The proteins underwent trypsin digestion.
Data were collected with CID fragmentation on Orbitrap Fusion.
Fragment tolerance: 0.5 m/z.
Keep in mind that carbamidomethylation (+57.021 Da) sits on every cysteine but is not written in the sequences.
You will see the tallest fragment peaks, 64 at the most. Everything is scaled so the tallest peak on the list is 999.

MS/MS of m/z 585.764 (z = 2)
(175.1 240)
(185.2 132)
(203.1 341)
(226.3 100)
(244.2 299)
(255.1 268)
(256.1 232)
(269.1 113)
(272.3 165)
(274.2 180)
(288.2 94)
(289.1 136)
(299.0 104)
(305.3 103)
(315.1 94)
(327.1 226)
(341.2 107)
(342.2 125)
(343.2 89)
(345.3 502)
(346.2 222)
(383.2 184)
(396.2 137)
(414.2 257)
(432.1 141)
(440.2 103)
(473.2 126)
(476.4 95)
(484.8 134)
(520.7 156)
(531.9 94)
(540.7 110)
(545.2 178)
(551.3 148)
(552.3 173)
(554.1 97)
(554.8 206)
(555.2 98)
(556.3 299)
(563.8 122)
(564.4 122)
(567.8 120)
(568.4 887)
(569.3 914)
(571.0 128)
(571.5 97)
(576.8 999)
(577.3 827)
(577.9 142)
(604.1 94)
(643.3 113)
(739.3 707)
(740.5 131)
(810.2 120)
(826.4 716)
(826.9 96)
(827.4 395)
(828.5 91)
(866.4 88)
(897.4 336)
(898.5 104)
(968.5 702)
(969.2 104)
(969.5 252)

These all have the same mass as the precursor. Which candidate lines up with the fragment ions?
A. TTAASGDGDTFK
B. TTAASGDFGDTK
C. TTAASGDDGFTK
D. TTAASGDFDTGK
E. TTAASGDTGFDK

D, peptide TTAASGDFDTGK.

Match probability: 99%
Ions assigned:
305.3 → y3
739.3 → y7
826.4 → y8
897.4 → y9
968.5 → y10
484.8 → y10²⁺
203.1 → b2
274.2 → b3
345.3 → b4
432.1 → b5
866.4 → b9
185.2 → b2-H2O
327.1 → b4-H2O
414.2 → b5-H2O
175.1 → a2
576.8 → parent-H2O²⁺
740.5 → y7+i
898.5 → y9+i